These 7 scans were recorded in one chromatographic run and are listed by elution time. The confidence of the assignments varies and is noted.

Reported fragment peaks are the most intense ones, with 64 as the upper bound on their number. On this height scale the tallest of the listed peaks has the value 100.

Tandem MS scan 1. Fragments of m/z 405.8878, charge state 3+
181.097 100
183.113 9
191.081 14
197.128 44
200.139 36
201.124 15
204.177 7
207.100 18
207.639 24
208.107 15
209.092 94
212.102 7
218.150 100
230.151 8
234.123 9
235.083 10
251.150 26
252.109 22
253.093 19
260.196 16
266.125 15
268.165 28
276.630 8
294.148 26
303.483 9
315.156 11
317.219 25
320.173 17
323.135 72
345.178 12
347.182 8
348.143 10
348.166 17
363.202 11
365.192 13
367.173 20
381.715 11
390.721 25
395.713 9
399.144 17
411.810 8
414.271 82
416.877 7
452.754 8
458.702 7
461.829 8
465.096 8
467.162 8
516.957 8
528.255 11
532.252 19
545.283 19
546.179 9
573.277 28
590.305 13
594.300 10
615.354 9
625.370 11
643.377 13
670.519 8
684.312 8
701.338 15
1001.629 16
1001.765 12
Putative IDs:
* [Glu->pyro-Glu]-EPNLHQTPVAK [fair]
Neutral mass: 1214.642 Da
Annotated peaks: a2 (181.097), b2-H2O (191.081), PV internal (197.128), y2-H2O (200.139), y2-NH3 (201.124), y4(2+) (207.639), b2 (209.092), PN internal (212.102), y2 (218.150), LH internal (251.150), HQ internal (266.125), PVA internal (268.165), y3 (317.219), b3 (323.135), NLH internal (365.192), HQT internal (367.173), y7-H2O(2+) (381.715), y7(2+) (390.721), y4 (414.271), a5 (545.283), b5 (573.277), PNLHQ internal (590.305), y6-H2O (625.370), y6 (643.377), b6-NH3 (684.312), b6 (701.338)

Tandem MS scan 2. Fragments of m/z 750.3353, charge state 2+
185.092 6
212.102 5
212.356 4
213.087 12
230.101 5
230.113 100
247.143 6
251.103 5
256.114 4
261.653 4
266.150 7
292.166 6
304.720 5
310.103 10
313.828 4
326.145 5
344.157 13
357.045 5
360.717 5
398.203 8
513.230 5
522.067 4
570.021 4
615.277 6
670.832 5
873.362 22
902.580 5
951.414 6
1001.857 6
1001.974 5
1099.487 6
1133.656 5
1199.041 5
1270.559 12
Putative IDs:
* YKDYSTDPSVNPN [good]
Error: -1.0 ppm
Protein: Adenylylsulfate reductase, alpha subunit (apsA, Q8KE27)
Neutral mass: 1498.656 Da
Termini: one end was not made by the enzyme
Stretches of unproven order: Y1-K2, D3-D7, P8-V10, P12-N13
Annotated peaks: PS internal (185.092), y2-H2O (212.102), y2-NH3 (213.087), y2 (230.113), YS internal (251.103), b2 (292.166), y3-H2O (326.145), y3 (344.157), PSVN internal (398.203), y5-NH3 (513.230), b7 (873.362), b11 (1270.559)

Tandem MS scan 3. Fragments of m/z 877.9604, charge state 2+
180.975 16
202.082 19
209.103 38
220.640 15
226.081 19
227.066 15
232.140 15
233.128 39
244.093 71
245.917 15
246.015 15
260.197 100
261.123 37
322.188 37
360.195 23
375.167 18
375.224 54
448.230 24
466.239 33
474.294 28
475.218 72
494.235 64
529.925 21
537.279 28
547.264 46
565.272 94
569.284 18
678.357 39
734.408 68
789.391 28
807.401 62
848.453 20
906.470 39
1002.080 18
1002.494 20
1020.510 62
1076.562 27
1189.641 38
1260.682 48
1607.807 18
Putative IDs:
* ENLHAIEVNPYVDLK selected as M+1 [firm]
Protein: Putative arsenical pump-driving ATPase (CT1945, Q46366)
Neutral mass: 1753.906 Da (M+1 peak)
Stretches of unproven order: E1-N2, L3-H4, P10-Y11
Annotated peaks: HA internal (209.103), b2-H2O (226.081), b2-NH3 (227.066), PY-CO internal (233.128), b2 (244.093), y2 (260.197), PY internal (261.123), LHA internal (322.188), PYV internal (360.195), NPY internal (375.167), y3 (375.224), a4 (466.239), y4 (474.294), PYVD internal (475.218), b4 (494.235), a5 (537.279), b5-H2O (547.264), b5 (565.272), b6 (678.357), y6 (734.408), b7-H2O (789.391), b7 (807.401), y7 (848.453), b8 (906.470), b9-H2O (1002.494), b9 (1020.510), y9 (1076.562), y10 (1189.641), y11 (1260.682), b14 (1607.807)

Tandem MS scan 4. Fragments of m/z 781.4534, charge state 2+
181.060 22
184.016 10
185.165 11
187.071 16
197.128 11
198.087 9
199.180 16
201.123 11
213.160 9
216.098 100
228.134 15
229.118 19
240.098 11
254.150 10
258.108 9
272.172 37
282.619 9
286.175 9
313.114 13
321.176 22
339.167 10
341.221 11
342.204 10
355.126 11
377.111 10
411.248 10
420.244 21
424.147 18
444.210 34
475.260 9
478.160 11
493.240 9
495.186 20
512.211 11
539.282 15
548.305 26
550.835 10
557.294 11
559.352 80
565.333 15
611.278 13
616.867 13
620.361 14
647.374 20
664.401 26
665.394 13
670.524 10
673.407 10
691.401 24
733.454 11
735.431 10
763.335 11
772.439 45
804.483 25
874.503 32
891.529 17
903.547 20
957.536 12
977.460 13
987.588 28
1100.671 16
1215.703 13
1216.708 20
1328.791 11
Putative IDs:
* SQLDLLNIVHRPR selected as M+1 [firm]
Protein: Delta-aminolevulinic acid dehydratase (hemB, Q8KCJ0)
Neutral mass: 1560.892 Da (M+1 peak)
Stretches of unproven order: S1-Q2, N7-I8, H10-R11, P12-R13
Annotated peaks: IV-CO internal (185.165), b2-H2O (198.087), LD-CO internal (201.123), IV internal (213.160), b2 (216.098), LN internal (228.134), LD internal (229.118), y2 (272.172), LLN internal (341.221), LDL internal (342.204), y3-NH3 (411.248), b4 (444.210), b5-H2O (539.282), y4-NH3 (548.305), y9-NH3(2+) (550.835), b5 (557.294), y9(2+) (559.352), y4 (565.333), y10(2+) (616.867), y5-NH3 (647.374), y5 (664.401), y11(2+) (673.407), precursor-NH3(2+) (772.439), y7-NH3 (874.503), y7 (891.529), y8-NH3 (987.588), y9-NH3 (1100.671), y10-NH3 (1215.703), y10-NH3+i (1216.708), y11-NH3 (1328.791)

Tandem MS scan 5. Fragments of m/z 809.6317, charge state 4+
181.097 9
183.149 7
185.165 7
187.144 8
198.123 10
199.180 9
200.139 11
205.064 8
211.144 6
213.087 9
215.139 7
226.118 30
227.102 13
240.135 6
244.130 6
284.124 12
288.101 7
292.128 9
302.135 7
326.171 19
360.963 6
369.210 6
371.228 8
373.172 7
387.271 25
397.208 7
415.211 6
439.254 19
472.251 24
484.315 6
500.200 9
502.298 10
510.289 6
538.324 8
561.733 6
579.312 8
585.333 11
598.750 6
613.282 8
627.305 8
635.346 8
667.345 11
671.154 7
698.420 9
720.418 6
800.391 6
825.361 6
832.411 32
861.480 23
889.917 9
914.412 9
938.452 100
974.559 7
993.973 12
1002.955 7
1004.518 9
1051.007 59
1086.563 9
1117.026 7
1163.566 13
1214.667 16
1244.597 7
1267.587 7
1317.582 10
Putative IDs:
* SAEETIATEAMPQPDASWRGEDAAAFDLVR selected as M+1 [good]
Protein: Valine--tRNA ligase (valS, Q8KC74)
Neutral mass: 3234.498 Da (M+1 peak)
Stretches of unproven order: S1-M11, P12-Q13, A16-R19, G20-F26, L28-R30
Annotated peaks: PDA internal (284.124), ATE internal (302.135), ATEA internal (373.172), y3 (387.271), b5-H2O (500.200), y4 (502.298), b6-H2O (613.282), y15(2+) (832.411), y16(2+) (889.917), b9-H2O (914.412), y17(2+) (938.452), y18-NH3(2+) (993.973), y19(2+) (1051.007), y11 (1163.566)

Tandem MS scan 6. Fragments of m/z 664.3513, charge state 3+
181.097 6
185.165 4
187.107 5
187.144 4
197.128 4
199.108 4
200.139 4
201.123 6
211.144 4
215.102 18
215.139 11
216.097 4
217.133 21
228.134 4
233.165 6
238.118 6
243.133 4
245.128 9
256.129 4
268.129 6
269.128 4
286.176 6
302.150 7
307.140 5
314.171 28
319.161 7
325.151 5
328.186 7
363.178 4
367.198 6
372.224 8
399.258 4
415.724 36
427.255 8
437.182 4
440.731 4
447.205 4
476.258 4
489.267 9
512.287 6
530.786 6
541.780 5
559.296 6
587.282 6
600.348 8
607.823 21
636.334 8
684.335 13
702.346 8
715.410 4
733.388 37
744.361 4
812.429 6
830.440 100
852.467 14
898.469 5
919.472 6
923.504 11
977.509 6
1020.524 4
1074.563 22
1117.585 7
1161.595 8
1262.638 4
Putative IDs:
* VDVIFGPTSPFPPFGIGDK selected as M+1 [firm]
Protein: Glutamyl-tRNA(Gln) amidotransferase subunit A (gatA, Q8KFQ4)
Neutral mass: 1990.032 Da (M+1 peak)
Stretches of unproven order: V1-D2, F5-P7, G15-I16, G17-K19
Annotated peaks: PT-H2O internal (181.097), a2 (187.107), PT internal (199.108), b2 (215.102), PF-CO internal (217.133), GIG internal (228.134), GPT-H2O internal (238.118), PF internal (245.128), GPT internal (256.129), a3 (286.176), FGP internal (302.150), b3 (314.171), y3 (319.161), DVI internal (328.186), y7(2+) (367.198), a4 (399.258), y8(2+) (415.724), b4 (427.255), y5 (489.267), PPFGI internal (512.287), PFGIGD internal (587.282), y6 (636.334), y7 (733.388), y8-H2O (812.429), y8 (830.440), b9-H2O (898.469), y9 (977.509), y10 (1074.563), y11 (1161.595), y12 (1262.638)

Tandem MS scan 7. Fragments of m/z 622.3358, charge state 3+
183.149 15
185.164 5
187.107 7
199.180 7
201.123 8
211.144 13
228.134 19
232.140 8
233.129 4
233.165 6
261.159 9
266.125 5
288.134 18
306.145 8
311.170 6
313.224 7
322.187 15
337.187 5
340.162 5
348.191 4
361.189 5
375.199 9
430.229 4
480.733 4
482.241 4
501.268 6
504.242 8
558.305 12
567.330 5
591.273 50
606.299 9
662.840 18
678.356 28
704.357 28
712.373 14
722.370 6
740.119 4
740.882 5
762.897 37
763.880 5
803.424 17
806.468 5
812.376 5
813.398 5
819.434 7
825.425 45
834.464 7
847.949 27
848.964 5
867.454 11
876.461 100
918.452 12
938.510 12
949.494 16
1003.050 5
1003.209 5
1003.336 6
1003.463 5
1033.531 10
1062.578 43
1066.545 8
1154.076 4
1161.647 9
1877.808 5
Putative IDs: unknown
Neutral mass: 1863.986 Da

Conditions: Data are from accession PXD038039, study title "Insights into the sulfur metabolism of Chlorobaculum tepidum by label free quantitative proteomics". Sample organism: Chlorobaculum tepidum TLS. Conditions of this sample: material: whole cell lysate; time: 20 hours post incubation. Digest: trypsin. The peptide ions were fragmented by HCD.